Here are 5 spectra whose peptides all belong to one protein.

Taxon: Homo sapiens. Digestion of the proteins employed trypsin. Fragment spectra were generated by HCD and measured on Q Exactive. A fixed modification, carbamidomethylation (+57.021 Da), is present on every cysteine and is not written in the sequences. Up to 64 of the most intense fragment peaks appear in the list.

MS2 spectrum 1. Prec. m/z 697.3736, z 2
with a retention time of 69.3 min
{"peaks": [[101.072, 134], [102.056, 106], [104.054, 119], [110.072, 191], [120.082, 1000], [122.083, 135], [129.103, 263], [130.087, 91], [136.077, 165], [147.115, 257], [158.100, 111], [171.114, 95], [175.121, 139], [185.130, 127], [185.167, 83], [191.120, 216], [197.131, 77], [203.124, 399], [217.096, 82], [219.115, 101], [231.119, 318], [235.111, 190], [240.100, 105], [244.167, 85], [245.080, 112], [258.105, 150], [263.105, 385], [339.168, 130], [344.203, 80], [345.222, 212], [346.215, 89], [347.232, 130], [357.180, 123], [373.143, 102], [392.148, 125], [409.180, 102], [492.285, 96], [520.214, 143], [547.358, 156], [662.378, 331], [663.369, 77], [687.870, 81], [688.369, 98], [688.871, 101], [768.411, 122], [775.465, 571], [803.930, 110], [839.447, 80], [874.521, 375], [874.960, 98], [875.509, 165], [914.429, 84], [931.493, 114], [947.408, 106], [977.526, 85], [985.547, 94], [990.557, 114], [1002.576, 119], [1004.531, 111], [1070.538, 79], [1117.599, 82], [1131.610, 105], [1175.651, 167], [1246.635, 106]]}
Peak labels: Q immonium (101.072), E immonium (102.056), F immonium (120.082), y1-H2O (129.103), y1-NH3 (130.087), y1 (147.115), a2 (235.111), DE internal (245.080), b2 (263.105), EQV-H2O internal (339.168), y3 (347.232), EQV internal (357.180), b3 (392.148), b4 (520.214), y5 (547.358), y6 (662.378), parent-H2O 2+ (688.369), parent-H2O 2+ 13C (688.871), y7 (775.465), y8 (874.521), y9-NH3 (985.547), y9 (1002.576), y10 (1131.610), y11 (1246.635)
Candidate: FDEQVIDSLTVK
Certainty: very high

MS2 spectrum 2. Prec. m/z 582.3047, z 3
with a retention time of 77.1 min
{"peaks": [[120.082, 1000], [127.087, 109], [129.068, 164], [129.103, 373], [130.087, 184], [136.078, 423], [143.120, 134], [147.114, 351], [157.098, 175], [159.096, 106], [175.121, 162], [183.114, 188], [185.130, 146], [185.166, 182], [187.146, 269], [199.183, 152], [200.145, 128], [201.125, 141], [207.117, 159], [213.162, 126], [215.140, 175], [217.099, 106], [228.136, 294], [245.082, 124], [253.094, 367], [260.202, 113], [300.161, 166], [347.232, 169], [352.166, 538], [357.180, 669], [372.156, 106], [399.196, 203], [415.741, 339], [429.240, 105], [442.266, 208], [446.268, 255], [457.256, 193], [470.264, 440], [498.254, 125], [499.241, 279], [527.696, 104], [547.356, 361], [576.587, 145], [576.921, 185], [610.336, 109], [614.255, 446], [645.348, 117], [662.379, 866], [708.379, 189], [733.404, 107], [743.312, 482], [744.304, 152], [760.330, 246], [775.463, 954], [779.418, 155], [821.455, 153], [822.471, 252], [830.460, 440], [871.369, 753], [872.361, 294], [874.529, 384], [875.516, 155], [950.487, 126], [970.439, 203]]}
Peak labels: F immonium (120.082), y1-H2O (129.103), y1-NH3 (130.087), y1 (147.114), SL-H2O internal (183.114), VI-CO internal (185.166), LT-CO internal (187.146), SL internal (201.125), VI internal (213.162), LT internal (215.140), QV internal (228.136), DE internal (245.082), b2 (253.094), y3 (347.232), b3 (352.166), EQV internal (357.180), b6 2+ (372.156), IDSL internal (429.240), EQVI internal (470.264), b4 (499.241), y5 (547.356), b5 (614.255), y6-NH3 (645.348), y6 (662.379), b6 (743.312), y7 (775.463), b7 (871.369), y8 (874.529), b8 (970.439)
Candidate: DHVFDEQVIDSLTVK
Certainty: very high

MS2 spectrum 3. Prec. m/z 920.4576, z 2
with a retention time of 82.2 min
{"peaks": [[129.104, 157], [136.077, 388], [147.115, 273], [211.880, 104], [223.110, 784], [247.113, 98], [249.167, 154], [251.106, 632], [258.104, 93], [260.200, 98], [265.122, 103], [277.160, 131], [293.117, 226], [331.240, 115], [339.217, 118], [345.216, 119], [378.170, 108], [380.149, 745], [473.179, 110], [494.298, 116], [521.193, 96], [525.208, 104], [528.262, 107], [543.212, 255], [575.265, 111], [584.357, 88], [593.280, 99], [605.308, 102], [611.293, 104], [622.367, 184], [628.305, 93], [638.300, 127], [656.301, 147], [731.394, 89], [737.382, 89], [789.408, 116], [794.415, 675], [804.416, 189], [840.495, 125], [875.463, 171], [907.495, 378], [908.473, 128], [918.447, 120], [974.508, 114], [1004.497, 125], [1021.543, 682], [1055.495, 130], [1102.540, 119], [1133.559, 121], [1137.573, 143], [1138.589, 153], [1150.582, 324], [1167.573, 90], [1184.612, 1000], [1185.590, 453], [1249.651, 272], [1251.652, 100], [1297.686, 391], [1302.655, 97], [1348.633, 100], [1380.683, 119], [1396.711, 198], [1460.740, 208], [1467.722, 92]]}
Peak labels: y1-H2O (129.104), Y immonium (136.077), y1 (147.115), a2 (223.110), b2 (251.106), y2 (260.200), YE-CO internal (265.122), YL internal (277.160), YE internal (293.117), y3 (331.240), b3 (380.149), y4 (494.298), b4-H2O (525.208), b4 (543.212), y5 (622.367), a5 (628.305), b5-H2O (638.300), b5 (656.301), y6 (737.382), y7 (794.415), y8 (907.495), y9-NH3 (1004.497), y9 (1021.543), y10-NH3 (1167.573), y10 (1184.612), y11 (1297.686), y12 (1460.740)
Candidate: SYEYLYNLGDQYALK
Certainty: very high

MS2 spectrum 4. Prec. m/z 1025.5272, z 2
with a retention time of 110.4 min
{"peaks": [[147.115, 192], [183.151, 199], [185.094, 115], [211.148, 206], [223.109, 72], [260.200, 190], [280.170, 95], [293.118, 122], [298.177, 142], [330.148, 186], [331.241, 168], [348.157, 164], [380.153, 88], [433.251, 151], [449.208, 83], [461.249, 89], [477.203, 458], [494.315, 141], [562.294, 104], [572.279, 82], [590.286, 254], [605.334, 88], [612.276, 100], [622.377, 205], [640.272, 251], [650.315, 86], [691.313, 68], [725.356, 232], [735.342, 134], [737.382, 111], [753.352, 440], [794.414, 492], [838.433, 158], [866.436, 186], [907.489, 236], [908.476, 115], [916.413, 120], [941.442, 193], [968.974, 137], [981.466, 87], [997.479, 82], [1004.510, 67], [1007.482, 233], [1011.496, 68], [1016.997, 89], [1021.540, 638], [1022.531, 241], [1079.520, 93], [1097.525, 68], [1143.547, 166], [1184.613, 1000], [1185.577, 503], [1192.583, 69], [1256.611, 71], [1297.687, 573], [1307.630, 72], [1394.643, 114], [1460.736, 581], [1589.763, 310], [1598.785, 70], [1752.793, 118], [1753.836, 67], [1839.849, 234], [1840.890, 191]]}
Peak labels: y1 (147.115), a2 (183.151), PS internal (185.094), b2 (211.148), y2 (260.200), b3-H2O (280.170), YE internal (293.118), b3 (298.177), PSY-H2O internal (330.148), y3 (331.241), PSY internal (348.157), b4 (461.249), PSYE internal (477.203), a5 (562.294), b5-H2O (572.279), b5 (590.286), y5-NH3 (605.334), a6 (725.356), b6-H2O (735.342), y6 (737.382), b6 (753.352), y7 (794.414), b7 (866.436), y8 (907.489), y16 2+ (968.974), y9-NH3 (1004.510), b8-H2O (1011.496), parent-NH3 2+ (1016.997), y9 (1021.540), b9 (1143.547), y10 (1184.613), b10 (1256.611), y11 (1297.687), y12 (1460.736), y13 (1589.763), y15 (1839.849)
Candidate: LPSYEYLYNLGDQYALK
Certainty: very high

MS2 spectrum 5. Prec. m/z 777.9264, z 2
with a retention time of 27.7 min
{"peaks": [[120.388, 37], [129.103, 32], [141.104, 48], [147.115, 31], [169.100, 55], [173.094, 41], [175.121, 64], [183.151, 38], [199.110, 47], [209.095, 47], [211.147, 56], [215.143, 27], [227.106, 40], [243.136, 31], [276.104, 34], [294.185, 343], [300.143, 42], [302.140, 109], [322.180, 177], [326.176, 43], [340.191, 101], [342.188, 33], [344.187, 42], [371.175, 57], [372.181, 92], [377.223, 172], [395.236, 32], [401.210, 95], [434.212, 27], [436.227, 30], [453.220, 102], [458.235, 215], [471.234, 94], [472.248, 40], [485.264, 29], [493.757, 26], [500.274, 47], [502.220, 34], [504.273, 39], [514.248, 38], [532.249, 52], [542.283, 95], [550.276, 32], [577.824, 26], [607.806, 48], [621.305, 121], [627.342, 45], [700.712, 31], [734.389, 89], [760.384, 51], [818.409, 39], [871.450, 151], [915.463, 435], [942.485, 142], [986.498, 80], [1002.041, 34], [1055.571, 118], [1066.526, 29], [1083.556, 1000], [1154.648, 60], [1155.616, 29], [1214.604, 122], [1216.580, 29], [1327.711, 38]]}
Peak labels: b2 (173.094), y1 (175.121), b3 (302.140), b4 (401.210), y9 2+ (436.227), b5 (500.274), y12 2+ (577.824), y7 (621.305), y8 (734.389), y9 (871.450), y10 (942.485), y11 (1055.571), y12 (1154.648)
Candidate: TAEVVLAHLGGGSTSR
Certainty: very high

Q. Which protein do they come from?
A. Dolichyl-diphosphooligosaccharide--protein glycosyltransferase subunit 1 (RPN1, P04843).

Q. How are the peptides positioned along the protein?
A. TAEVVLAHLGGGSTSR (50-65), LPSYEYLYNLGDQYALK (336-352), SYEYLYNLGDQYALK (338-352), DHVFDEQVIDSLTVK (357-371), FDEQVIDSLTVK (360-371).

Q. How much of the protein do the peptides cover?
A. 48 of its 607 residues (8%).